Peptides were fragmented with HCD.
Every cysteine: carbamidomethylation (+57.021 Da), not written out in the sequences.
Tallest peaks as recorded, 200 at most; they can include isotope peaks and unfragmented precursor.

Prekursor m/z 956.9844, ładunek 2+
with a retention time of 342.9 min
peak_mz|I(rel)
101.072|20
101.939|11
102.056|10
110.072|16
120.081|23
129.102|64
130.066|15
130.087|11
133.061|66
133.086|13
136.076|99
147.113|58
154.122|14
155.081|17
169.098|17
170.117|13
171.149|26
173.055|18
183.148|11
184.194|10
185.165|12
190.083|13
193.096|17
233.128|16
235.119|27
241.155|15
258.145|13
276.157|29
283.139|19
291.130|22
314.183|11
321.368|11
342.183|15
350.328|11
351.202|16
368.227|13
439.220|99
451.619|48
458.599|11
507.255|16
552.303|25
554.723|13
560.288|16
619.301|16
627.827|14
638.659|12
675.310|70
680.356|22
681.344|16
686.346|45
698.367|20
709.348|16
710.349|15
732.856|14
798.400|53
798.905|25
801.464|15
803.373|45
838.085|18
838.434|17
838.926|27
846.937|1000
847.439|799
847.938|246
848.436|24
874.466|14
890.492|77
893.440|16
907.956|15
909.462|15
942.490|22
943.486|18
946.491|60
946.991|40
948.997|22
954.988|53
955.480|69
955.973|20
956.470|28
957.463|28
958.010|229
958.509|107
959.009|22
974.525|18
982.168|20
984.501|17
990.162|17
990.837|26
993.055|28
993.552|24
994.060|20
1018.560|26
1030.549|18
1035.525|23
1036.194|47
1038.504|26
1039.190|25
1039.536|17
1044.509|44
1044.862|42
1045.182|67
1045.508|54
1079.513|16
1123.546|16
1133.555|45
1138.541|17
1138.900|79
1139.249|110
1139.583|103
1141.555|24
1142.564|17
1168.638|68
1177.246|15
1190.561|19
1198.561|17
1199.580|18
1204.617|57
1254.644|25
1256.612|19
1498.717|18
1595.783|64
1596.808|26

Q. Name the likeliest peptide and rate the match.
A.
* GYPPFFADQPIQIYEK (prob. 0.99)

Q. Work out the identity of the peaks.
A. 101.072: immonium Q, 102.056: immonium E, 120.081: immonium F, 129.102: y1-H2O, 130.087: y1-NH3, 136.076: immonium Y, 147.113: y1, 193.096: a2, 258.145: y2-H2O, 276.157: y2, 342.183: int. PPF, 439.220: y3, 552.303: y4, 560.288: int. PPFFA, 675.310: int. PPFFAD, 680.356: y5, 681.344: a6, 709.348: b6, 798.400: y13 2+, 798.905: y13 2+ M+1, 838.434: y14-NH3 2+, 846.937: y14 2+, 847.439: y14 2+ M+1, 847.938: y14 2+ M+2, 848.436: y14 2+ M+3, 890.492: y7, 1018.560: y8, 1204.617: y10, 1595.783: y13

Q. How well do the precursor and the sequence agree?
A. Calculated m/z: 956.9776; error: +7.1 ppm.

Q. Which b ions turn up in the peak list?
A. b6.

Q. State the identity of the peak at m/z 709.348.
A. m/z 709.348 is assigned as b6, that is, the first 6 residues (GYPPFF), charge 1+.